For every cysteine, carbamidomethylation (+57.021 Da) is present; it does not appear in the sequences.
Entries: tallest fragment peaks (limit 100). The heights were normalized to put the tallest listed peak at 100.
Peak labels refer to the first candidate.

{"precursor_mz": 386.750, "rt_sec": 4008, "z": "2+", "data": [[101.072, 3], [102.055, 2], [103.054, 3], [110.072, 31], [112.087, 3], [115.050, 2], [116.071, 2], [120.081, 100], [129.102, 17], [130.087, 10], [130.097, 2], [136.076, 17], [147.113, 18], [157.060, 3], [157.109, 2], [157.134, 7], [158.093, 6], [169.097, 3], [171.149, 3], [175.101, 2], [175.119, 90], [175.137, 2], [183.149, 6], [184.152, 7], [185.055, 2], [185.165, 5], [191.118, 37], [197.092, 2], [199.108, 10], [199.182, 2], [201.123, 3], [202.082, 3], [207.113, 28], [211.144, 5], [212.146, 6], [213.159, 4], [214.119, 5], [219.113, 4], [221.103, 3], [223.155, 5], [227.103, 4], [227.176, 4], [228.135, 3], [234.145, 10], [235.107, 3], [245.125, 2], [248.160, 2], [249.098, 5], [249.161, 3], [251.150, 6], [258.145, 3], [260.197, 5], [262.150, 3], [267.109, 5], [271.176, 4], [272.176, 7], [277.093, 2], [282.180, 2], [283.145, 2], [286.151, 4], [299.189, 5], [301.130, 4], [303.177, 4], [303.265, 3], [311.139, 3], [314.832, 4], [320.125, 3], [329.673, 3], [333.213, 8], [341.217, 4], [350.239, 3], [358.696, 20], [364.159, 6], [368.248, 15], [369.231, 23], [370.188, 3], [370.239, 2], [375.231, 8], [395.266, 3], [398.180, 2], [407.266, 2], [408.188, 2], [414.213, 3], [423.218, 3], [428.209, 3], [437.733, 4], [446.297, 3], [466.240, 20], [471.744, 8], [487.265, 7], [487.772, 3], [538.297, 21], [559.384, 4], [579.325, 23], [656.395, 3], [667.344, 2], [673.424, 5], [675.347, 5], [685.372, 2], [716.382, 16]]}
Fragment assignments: {"y1 +K": 147.113, "y2 +S": 234.145, "y3 +V": 333.213, "y4 +L": 446.297, "y5 +L": 559.384, "y6 +N": 673.424, "b2 +VN": 214.119, "y1-H2O": 129.102, "y1-NH3": 130.087, "y6-NH3": 656.395, "b2-NH3": 197.092}
Peptide call: VNLLVSK, 90%
Modifications: none | Chemical formula: C35H65N9O10 | Monoisotopic mass: 771.4854 Da | Share of listed intensity explained: 10% | Bond coverage: 6 of 6 | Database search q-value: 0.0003 | Observed mass: 771.485 Da | Order not shown by the fragments: none

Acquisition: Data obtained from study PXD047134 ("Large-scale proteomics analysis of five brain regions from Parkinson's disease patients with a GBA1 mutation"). Sample source (organism): Homo sapiens. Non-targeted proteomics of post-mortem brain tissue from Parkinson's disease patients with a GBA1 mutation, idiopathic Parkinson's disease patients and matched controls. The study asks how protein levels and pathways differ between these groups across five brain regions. Proteins were cut into peptides with trypsin. How were the spectra acquired? On Q Exactive HF, using HCD.